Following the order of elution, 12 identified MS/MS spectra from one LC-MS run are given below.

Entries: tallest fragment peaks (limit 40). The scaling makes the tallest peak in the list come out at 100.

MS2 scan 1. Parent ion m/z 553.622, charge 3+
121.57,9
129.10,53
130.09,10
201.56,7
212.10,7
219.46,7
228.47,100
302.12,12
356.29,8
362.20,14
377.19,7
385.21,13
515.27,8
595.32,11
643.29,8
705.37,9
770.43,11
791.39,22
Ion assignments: 362.20 -> y3; 791.39 -> y7; 129.10 -> b2++; 385.21 -> b7++; 130.09 -> y1-NH3; 302.12 -> internal-PGM[Oxidation]
Proposed peptide: KKPGM[Oxidation]PNVSNDLSQK
Certainty: fairly high
Elemental formula: C69H119N21O24S
Order not shown by the fragments: P3-N7, S9-L12, S13-K15

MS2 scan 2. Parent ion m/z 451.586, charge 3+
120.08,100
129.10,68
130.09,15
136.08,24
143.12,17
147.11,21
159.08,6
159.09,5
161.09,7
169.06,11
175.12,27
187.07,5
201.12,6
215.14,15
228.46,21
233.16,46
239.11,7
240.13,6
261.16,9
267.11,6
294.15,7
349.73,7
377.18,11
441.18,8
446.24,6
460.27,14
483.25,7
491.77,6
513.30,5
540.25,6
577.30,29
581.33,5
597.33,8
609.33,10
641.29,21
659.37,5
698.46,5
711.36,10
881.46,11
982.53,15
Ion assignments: 175.12 -> y1; 460.27 -> y3; 597.33 -> y4; 711.36 -> y5; 881.46 -> y7; 982.53 -> y8; 491.77 -> y8++; 483.25 -> y8-NH3++; 240.13 -> b2-H2O; 159.09 -> imm W
Proposed peptide: KELTGLNHWVR
Certainty: high
Elemental formula: C61H97N19O16
Order not shown by the fragments: K1-L3, G5-L6, W9-V10

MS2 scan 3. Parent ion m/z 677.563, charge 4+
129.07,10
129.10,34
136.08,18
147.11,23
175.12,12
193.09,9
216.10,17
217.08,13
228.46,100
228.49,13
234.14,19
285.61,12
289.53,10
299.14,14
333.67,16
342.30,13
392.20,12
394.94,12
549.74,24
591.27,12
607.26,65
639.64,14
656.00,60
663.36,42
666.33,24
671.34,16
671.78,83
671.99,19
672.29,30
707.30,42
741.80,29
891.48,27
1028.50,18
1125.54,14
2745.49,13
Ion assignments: 147.11 -> y1; 234.14 -> y2; 663.36 -> y6; 891.48 -> y8; 666.33 -> b6; 333.67 -> b6++; 549.74 -> b10++; 607.26 -> b11++; 671.78 -> b12++; 707.30 -> b13++; 129.10 -> y1-H2O; 741.80 -> b14-H2O++; 216.10 -> internal-SQ; 217.08 -> internal-SE
Proposed peptide: GLRDSHSSEEDEASSQTDLSQTISK
Certainty: fairly high
Elemental formula: C107H175N33O49
Order not shown by the fragments: G1-H6, S7-E10, S14-T17, D18-L19, S20-I23

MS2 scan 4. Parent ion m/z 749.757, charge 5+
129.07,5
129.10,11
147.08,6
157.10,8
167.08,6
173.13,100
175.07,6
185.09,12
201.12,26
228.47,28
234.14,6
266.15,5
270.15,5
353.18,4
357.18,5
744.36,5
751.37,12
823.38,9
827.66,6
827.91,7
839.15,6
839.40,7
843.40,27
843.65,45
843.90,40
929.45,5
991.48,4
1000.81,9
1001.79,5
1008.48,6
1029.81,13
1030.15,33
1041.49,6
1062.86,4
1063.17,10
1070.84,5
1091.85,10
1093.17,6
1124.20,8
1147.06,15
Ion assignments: 234.14 -> y2; 823.38 -> y8; 991.48 -> y18++; 1147.06 -> y21++; 1000.81 -> y27+++; 1029.81 -> y28+++; 1091.85 -> y30+++; 1124.20 -> y31+++; 201.12 -> b2; 129.10 -> y1-H2O; 270.15 -> b3-H2O; 357.18 -> b4-H2O; 173.13 -> a2; 1030.15 -> y28+++ iso1
Proposed peptide: SISSPSVSSETM[Oxidation]DKPVDLSTRKEIDTDSTSQGESK
Certainty: fairly high
Elemental formula: C151H254N42O66S
Order not shown by the fragments: S1-I2, S6-V7, S9-K14, P15-D17, L18-D27, S28-E33, S34-K35

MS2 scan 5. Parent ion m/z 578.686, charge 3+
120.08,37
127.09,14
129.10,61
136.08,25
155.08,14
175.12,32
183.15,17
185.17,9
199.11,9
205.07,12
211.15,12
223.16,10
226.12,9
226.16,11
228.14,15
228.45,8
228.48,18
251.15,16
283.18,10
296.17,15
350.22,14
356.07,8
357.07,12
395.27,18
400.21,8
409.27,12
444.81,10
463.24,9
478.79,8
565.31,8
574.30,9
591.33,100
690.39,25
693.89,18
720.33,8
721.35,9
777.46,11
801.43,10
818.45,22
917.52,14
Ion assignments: 175.12 -> y1; 591.33 -> y5; 296.17 -> y5++; 690.39 -> y6; 818.45 -> y7; 917.52 -> y8; 155.08 -> b2; 283.18 -> b3; 409.27 -> b8++; 574.30 -> y5-NH3; 801.43 -> y7-NH3; 127.09 -> a2; 183.15 -> internal-PL-CO; 199.11 -> internal-PT; 211.15 -> internal-PL; 226.16 -> internal-PK; 228.14 -> internal-VQ; 120.08 -> imm F
Proposed peptide: GPKPKPLVVQVPTFAR
Certainty: fairly high
Elemental formula: C82H136N22O19
Order not shown by the fragments: G1-P2, P4-V8, P12-A15

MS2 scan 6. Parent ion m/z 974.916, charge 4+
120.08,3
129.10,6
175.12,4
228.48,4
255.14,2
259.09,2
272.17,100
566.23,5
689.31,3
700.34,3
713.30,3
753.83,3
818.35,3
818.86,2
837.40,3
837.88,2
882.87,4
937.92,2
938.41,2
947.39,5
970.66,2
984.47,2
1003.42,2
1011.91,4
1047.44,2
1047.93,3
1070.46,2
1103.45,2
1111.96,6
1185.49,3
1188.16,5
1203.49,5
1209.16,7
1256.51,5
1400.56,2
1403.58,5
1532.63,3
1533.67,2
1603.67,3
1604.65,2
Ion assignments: 175.12 -> y1; 272.17 -> y2; 700.34 -> y6; 837.40 -> y7; 984.47 -> y8; 837.88 -> y14++; 937.92 -> y16++; 689.31 -> b12++; 753.83 -> b13++; 818.35 -> b14++; 882.87 -> b15++; 947.39 -> b16++; 1011.91 -> b17++; 1047.44 -> b18++; 1111.96 -> b19++; 1185.49 -> b20++; 1400.56 -> b24++; 1209.16 -> b31+++; 255.14 -> y2-NH3; 1103.45 -> b19-NH3++; 970.66 -> p-NH3++++; 259.09 -> internal-EE; 120.08 -> imm F
Proposed peptide: KSSVM[Oxidation]RENENGEEEEEEAEFGEEDLFHQQGDPR
Certainty: fairly high
Elemental formula: C159H238N46O67S
Order not shown by the fragments: K1-E12, G21-D24, Q28-D31

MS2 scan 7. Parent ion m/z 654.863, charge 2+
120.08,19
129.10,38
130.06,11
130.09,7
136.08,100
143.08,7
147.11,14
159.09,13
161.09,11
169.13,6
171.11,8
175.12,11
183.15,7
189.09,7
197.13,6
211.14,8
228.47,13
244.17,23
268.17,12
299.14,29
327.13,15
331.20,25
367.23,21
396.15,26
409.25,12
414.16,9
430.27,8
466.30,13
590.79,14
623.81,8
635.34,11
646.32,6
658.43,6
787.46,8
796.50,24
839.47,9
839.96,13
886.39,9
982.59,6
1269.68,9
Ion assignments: 147.11 -> y1; 331.20 -> y3; 430.27 -> y4; 796.50 -> y8; 982.59 -> y10; 327.13 -> b2; 414.16 -> b3; 129.10 -> y1-H2O; 130.09 -> y1-NH3; 396.15 -> b3-H2O; 299.14 -> a2; 169.13 -> internal-VP-CO; 171.11 -> internal-VA; 197.13 -> internal-VP; 268.17 -> internal-PVA; 367.23 -> internal-VPVA; 466.30 -> internal-PVAVV; 136.08 -> imm Y
Proposed peptide: YYSVPVAVVPSK
Certainty: high
Elemental formula: C63H97N13O17
Order not shown by the fragments: P5-V8, P10-S11

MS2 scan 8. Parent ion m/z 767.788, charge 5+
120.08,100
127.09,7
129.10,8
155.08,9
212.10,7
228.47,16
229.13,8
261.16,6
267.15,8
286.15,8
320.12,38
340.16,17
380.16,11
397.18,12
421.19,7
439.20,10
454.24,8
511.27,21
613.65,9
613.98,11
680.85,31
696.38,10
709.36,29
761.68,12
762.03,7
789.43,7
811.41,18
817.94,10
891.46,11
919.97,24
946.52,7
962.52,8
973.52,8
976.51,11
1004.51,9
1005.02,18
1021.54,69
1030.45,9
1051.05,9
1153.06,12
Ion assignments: 261.16 -> y2; 696.38 -> y6; 811.41 -> y7; 1021.54 -> y9; 511.27 -> y9++; 680.85 -> y13++; 454.24 -> y13+++; 709.36 -> y14++; 320.12 -> b3; 1153.06 -> b22++; 129.10 -> y1-H2O; 1004.51 -> y9-NH3; 127.09 -> internal-GP-CO; 155.08 -> internal-GP; 212.10 -> internal-GPG; 286.15 -> internal-ER; 340.16 -> internal-PGGQ; 120.08 -> imm F
Proposed peptide: GDFFPPERPQQLPHGLGGIGM[Oxidation]GLGPGGQPIDANHLNK
Certainty: fairly high
Elemental formula: C170H260N50O50S
Order not shown by the fragments: G1-F3, F4-G22, P25-Q28, P29-I30, A32-L35, N36-K37

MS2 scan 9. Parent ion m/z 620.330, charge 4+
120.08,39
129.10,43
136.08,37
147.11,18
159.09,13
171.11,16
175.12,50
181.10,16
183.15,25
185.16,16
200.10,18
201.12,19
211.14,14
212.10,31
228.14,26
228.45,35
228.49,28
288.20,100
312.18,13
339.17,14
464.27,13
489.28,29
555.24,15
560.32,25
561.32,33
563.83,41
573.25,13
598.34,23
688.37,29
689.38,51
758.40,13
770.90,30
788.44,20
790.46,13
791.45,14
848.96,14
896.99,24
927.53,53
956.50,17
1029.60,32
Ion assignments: 147.11 -> y1; 561.32 -> y5; 790.46 -> y7; 927.53 -> y8; 464.27 -> y8++; 791.45 -> y14++; 896.99 -> y16++; 598.34 -> y16+++; 573.25 -> b6; 129.10 -> y1-H2O; 555.24 -> b6-H2O
Proposed peptide: ESASPTIPNLDLLEAHTKEALTK
Certainty: fairly high
Elemental formula: C108H180N28O38
Order not shown by the fragments: E1-T6, P8-N9, L10-A15, T17-K18, E19-T22

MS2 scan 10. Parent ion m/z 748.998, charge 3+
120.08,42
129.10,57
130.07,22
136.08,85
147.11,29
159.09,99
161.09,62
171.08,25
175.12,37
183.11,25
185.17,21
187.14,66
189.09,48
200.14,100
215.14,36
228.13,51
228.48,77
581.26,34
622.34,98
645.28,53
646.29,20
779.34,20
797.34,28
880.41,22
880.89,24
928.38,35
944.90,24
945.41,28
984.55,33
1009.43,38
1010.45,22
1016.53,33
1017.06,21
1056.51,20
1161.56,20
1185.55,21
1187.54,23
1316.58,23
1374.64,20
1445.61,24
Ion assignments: 175.12 -> y1; 581.26 -> y4; 797.34 -> y6; 928.38 -> y7; 1316.58 -> y10; 1445.61 -> y11; 944.90 -> y15++; 1009.43 -> y16++; 228.13 -> b2; 779.34 -> y6-H2O; 200.14 -> a2; 136.08 -> imm Y
Proposed peptide: NLEESVQEMEKMTDEYNR
Certainty: fairly high
Elemental formula: C91H145N25O37S2
Order not shown by the fragments: N1-L2, E4-Q7, M9-K11, T13-D14, E15-N17

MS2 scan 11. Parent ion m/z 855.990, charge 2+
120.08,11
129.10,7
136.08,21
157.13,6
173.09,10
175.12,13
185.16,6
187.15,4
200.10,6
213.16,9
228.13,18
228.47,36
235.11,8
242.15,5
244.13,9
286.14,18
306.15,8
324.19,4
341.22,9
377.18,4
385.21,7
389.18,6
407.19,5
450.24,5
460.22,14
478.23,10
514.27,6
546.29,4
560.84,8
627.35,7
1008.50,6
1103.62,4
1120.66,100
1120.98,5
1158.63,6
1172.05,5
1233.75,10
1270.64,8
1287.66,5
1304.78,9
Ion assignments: 175.12 -> y1; 1120.66 -> y9; 560.84 -> y9++; 1233.75 -> y10; 1304.78 -> y11; 173.09 -> b2; 244.13 -> b3; 407.19 -> b4; 478.23 -> b5; 389.18 -> b4-H2O; 460.22 -> b5-H2O; 450.24 -> a5; 235.11 -> internal-AY; 242.15 -> internal-LQ; 306.15 -> internal-AAY; 377.18 -> internal-AAYA; 136.08 -> imm Y
Proposed peptide: TAAYAIPMLQLLLHR
Certainty: fairly high
Elemental formula: C79H131N21O19S
Order not shown by the fragments: T1-A2, P7-H14

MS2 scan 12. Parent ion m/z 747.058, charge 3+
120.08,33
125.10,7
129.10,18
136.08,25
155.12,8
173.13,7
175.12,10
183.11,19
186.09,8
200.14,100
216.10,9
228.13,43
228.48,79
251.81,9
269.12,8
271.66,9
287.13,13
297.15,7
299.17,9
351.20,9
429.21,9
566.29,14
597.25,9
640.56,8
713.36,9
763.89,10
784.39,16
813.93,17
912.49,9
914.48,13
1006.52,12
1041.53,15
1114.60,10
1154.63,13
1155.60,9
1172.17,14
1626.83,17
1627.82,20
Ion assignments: 566.29 -> y5; 713.36 -> y6; 784.39 -> y7; 912.49 -> y8; 1041.53 -> y9; 1154.63 -> y10; 1626.83 -> y14; 813.93 -> y14++; 1006.52 -> y18++; 228.13 -> b2; 299.17 -> b3; 129.10 -> y1-H2O; 200.14 -> a2; 186.09 -> internal-AN; 216.10 -> internal-NT; 269.12 -> internal-ANT-H2O; 287.13 -> internal-ANT; 120.08 -> imm F; 1627.82 -> y14 iso1
Proposed peptide: NLANTVTEEILEKAFSQFGK
Certainty: fairly high
Elemental formula: C100H159N25O33
Order not shown by the fragments: N1-L2, N4-V6, T7-I10, S16-K20

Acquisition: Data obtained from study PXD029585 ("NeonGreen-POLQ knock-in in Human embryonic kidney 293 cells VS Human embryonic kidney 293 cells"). The sample was taken from Homo sapiens. Conditions of this sample: strain: HEK-293T; material: nuclear extract; extract: mNeonGreen-Trap immunoprecipitation. Enzymatic digestion was performed using trypsin. Measured on Orbitrap Exploris 480 (HCD).